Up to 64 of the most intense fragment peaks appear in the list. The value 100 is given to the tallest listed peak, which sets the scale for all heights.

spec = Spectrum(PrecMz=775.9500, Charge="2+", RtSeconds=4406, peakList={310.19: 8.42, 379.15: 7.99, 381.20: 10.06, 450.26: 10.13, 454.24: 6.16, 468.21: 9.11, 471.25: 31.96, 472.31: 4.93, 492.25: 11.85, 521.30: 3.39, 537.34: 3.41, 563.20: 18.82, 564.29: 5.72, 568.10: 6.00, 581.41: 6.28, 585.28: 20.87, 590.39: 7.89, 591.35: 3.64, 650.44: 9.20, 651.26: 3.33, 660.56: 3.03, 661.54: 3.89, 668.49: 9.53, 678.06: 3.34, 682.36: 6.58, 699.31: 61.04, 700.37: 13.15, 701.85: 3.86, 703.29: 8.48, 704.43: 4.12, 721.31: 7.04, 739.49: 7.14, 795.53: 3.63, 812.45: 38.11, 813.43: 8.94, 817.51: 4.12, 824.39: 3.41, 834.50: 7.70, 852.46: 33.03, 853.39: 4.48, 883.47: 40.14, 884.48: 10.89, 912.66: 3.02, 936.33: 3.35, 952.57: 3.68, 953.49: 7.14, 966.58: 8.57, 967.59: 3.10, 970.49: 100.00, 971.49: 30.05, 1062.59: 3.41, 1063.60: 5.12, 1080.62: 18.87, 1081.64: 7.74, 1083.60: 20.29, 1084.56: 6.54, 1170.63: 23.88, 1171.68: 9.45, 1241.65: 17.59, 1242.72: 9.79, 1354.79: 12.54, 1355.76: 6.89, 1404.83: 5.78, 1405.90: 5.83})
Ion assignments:
mz,ion
310.19,b3+
381.20,b4+
450.26,b5-H2O+
454.24,y4-NH3+
468.21,b5+
471.25,y4+
472.31,y4+ isotope
563.20,b6-H2O+
581.41,b6+
585.28,y5+
650.44,b7-H2O+
651.26,b7-H2O+ isotope
668.49,b7+
678.06,y13++
682.36,y6-NH3+
699.31,y6+
700.37,y6+ isotope
721.31,b8-H2O+
739.49,b8+
812.45,y7+
813.43,y7+ isotope
834.50,b9-H2O+
852.46,b9+
853.39,b9+ isotope
883.47,y8+
884.48,y8+ isotope
952.57,y9-H2O+
953.49,y9-NH3+
966.58,b10+
967.59,b10+ isotope
970.49,y9+
971.49,y9+ isotope
1062.59,b11-H2O+
1063.60,b11-NH3+
1080.62,b11+
1081.64,b11+ isotope
1083.60,y10+
1084.56,y10+ isotope
1170.63,y11+
1171.68,y11+ isotope
1241.65,y12+
1242.72,y12+ isotope
1354.79,y13+
1355.76,y13+ isotope
1404.83,b14+
1405.90,b14+ isotope
Suggested sequence: PVIASISALNNPNLK
Confidence: 50%
Other candidates: PVLASISALNNPNLK (50%)
Mass alone cannot separate the I and L versions.
Measured neutral mass: 1549.885 Da

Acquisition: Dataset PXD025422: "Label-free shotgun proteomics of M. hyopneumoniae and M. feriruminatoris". Organisms in this study: Mesomycoplasma hyopneumoniae 232 and Mycoplasma feriruminatoris. Experimental condition: strain: 232; material: cells; medium: Hayflick medium without glucose with 0.5% sodium pyruvate; time: 48 h growth. Digested with trypsin. Spectra from LTQ Orbitrap Velos, fragmentation method CID. Fragments were measured at unit resolution, so match them within 0.5 m/z.